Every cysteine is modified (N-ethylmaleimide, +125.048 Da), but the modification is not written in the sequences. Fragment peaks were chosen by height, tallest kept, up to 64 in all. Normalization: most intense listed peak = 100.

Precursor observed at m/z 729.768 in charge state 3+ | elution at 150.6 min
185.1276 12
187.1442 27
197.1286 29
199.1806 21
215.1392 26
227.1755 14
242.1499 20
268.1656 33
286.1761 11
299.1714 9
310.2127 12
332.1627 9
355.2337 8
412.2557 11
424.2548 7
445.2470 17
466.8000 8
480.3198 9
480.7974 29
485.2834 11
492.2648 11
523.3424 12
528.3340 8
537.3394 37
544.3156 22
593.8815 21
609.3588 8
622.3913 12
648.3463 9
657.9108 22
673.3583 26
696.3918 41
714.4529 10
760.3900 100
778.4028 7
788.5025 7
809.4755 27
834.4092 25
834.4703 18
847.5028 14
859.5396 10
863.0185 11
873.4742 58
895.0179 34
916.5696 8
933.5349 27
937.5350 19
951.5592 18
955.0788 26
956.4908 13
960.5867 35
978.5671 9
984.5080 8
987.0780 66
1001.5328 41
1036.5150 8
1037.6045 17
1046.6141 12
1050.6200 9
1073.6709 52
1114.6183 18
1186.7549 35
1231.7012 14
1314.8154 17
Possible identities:
1) LTALGR[+10.0083]PQLLLQLSEVIM[+15.9949]R[+10.0083] (99%)
Modified residues: a heavy SILAC label on R6, oxidation on M18 and a heavy SILAC label on R19 | Explained intensity: 83% | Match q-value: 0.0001 | Protein's organism: Drosophila melanogaster | Measured neutral mass: 2186.282 Da | Order taken from the database: G5-R6, P7-Q8
Peaks accounted for:
185.1276 12 y(1)+
187.1442 27 a(2)+
197.1286 29 b(2)-H2O+
199.1806 21 internal-LL-CO
215.1392 26 b(2)+
227.1755 14 internal-LL
242.1499 20 internal-QL
268.1656 33 b(3)-H2O+
286.1761 11 b(3)+
299.1714 9 n/a
310.2127 12 n/a
332.1627 9 y(2)+
355.2337 8 internal-QLL
412.2557 11 n/a
424.2548 7 b(8)++
445.2470 17 y(3)+
466.8000 8 n/a
480.3198 9 y(4)-CH4SO+
480.7974 29 b(9)++
485.2834 11 n/a
492.2648 11 y(8)-H2O++
523.3424 12 n/a
528.3340 8 b(10)-H2O++
537.3394 37 b(10)++
544.3156 22 y(4)+
593.8815 21 b(11)++
609.3588 8 y(5)-CH4SO+
622.3913 12 b(6)+
648.3463 9 n/a
657.9108 22 b(12)++
673.3583 26 y(5)+
696.3918 41 y(6)-CH4SO+
714.4529 10 b(13)++
760.3900 100 y(6)+
778.4028 7 n/a
788.5025 7 n/a
809.4755 27 y(7)-CH4SO+
834.4092 25 n/a
834.4703 18 n/a
847.5028 14 b(8)+
859.5396 10 n/a
863.0185 11 b(16)-H2O++
873.4742 58 y(7)+
895.0179 34 y(15)++
916.5696 8 n/a
933.5349 27 n/a
937.5350 19 y(8)-CH4SO+
951.5592 18 y(16)++
955.0788 26 y(17)-CH4SO++
956.4908 13 n/a
960.5867 35 b(9)+
978.5671 9 y(17)-NH3++
984.5080 8 y(8)-NH3+
987.0780 66 y(17)++
1001.5328 41 y(8)+
1036.5150 8 n/a
1037.6045 17 y(18)++
1046.6141 12 n/a
1050.6200 9 y(9)-CH4SO+
1073.6709 52 b(10)+
1114.6183 18 y(9)+
1186.7549 35 b(11)+
1231.7012 14 n/a
1314.8154 17 b(12)+

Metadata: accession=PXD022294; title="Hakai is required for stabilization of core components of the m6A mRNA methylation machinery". The biological material was derived from Drosophila melanogaster. Peptides were generated by digestion with trypsin. These are HCD spectra acquired on Q Exactive Plus.